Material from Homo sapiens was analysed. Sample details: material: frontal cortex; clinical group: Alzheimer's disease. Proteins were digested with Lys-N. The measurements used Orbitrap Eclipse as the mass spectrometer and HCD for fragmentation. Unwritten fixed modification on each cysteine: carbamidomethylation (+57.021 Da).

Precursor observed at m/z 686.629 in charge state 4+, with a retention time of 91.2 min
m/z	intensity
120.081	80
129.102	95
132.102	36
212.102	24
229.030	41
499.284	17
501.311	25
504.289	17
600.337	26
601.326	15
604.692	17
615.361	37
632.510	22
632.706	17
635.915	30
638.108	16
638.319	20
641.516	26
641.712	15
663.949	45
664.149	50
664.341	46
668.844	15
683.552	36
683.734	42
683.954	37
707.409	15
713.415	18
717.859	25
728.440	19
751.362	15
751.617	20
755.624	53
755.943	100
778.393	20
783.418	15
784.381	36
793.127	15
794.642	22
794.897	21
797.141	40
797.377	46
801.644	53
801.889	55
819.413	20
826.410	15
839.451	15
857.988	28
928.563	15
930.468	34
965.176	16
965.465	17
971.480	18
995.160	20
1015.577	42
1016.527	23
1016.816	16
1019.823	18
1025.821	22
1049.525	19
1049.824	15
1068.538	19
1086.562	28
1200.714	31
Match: KDGVVTIGCVGFPNVGKSSLINGLVGR
Estimated probability: 99%
Share of listed intensity explained: 30% | Bonds covered: 14 of 26 | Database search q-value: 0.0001 | Protein: Guanine nucleotide-binding protein-like 1 (GNL1, P36915) | Order not fixed by the main ion series: K1-V5, G8-C9, N14-V15, G16-K17, S19-L20, G23-R27
Peak assignments: 120.081 (imm(F)); 499.284 (b5); 501.311 (y5); 504.289 (y15(3+)); 600.337 (b6); 615.361 (y6); 707.409 (y14(2+)); 713.415 (b7); 728.440 (y7); 755.943 (y15(2+)); 857.988 (y17(2+)); 928.563 (y9); 930.468 (b9); 1015.577 (y10); 1068.538 (b11-H2O); 1086.562 (b11); 1200.714 (y12)